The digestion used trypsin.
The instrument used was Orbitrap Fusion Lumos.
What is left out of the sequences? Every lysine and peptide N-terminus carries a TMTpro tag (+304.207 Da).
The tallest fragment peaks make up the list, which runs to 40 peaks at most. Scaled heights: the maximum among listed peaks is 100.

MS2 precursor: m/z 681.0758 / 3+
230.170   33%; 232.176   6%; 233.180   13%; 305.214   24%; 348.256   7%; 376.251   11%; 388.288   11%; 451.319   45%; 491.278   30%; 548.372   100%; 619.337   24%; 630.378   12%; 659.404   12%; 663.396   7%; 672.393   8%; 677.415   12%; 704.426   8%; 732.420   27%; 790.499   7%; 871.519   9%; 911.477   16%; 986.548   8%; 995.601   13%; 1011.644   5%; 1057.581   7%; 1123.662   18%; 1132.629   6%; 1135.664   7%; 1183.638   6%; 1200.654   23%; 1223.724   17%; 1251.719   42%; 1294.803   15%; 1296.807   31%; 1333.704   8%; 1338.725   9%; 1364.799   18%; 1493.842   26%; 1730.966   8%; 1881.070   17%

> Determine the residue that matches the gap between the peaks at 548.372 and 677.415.
Peak-to-peak difference 129.043; matches glutamate (E), residue mass 129.043.

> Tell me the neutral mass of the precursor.
A neutral mass of 2040.206 Da follows from (m/z − 1.00728) × 3.

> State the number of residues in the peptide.
9 residues in total.

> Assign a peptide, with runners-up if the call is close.
KEEQQLEPK (prob. 99%)

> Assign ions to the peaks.
y2 548.372, y1 451.319, b5 1251.719, b7 1493.842, intact tag 305.214, b4 1123.662, b6 1364.799, a5 1223.724, b3 995.601, y3 677.415, y3-H2O 659.404, y4 790.499

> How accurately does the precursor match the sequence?
We calculate m/z 681.0752, so the error is +0.9 ppm.

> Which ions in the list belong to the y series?
y1, y2, y3 and y4.